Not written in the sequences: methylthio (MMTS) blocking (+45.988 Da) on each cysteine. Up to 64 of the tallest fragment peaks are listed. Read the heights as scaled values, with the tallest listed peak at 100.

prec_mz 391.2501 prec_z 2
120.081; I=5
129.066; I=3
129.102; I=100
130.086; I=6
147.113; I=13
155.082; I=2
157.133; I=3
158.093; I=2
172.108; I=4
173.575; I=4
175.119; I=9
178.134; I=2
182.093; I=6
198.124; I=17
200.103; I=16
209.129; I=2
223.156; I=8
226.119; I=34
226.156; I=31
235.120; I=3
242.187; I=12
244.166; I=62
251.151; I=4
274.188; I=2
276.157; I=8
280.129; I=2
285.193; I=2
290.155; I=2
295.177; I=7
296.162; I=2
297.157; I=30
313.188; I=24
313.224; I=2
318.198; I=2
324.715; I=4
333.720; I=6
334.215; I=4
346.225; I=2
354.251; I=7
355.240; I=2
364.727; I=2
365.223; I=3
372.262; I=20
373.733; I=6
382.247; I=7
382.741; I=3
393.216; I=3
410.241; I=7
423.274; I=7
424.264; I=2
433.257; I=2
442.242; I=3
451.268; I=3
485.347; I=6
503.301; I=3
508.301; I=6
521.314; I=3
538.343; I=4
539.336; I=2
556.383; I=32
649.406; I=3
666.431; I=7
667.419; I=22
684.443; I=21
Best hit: PQAIKPK
How sure: 0.90
PTMs: none; Explained intensity: 77%; Cleavages seen: 6 of 6; Residues whose order the peaks leave open: none
Fragment ions: 129.102 = y1-H2O | 130.086 = y1-NH3 | 147.113 = y1 | 172.108 = QA-CO internal | 198.124 = a2 | 200.103 = QA internal | 226.119 = b2 | 226.156 = y2-H2O | 242.187 = IK internal | 244.166 = y2 | 280.129 = b3-NH3 | 297.157 = b3 | 313.188 = QAI internal | 313.224 = AIK internal | 318.198 = b6²⁺ | 334.215 = y6-NH3²⁺ | 354.251 = y3-H2O | 372.262 = y3 | 382.247 = precursor-H2O²⁺ | 382.741 = precursor-NH3²⁺ | 393.216 = b4-NH3 | 410.241 = b4 | 485.347 = y4 | 521.314 = b5-NH3 | 556.383 = y5 | 667.419 = y6-NH3 | 684.443 = y6

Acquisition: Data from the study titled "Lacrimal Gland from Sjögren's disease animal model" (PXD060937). Origin (species): Mus musculus. Protein digestion was performed with trypsin. Instrument: Orbitrap Fusion ETD, HCD.